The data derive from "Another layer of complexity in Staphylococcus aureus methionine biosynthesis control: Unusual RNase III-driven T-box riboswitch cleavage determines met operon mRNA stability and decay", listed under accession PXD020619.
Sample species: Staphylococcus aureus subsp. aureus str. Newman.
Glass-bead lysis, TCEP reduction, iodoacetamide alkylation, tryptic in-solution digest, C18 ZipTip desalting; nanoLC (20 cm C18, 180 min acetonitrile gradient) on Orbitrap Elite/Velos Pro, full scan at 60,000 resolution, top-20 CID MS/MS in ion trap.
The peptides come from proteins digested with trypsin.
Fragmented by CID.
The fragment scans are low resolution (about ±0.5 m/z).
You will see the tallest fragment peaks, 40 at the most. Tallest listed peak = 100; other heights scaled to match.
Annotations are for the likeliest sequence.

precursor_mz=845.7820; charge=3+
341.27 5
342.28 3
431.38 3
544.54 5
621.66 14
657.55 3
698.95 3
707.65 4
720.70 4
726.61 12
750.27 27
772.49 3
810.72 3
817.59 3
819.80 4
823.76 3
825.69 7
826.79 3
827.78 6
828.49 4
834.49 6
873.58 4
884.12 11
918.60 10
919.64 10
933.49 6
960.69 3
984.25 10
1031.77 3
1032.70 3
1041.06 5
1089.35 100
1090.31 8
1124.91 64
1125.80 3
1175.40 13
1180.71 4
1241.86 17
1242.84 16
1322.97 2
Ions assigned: -
First choice: no peptide assigned
Observed mass: 2534.324 Da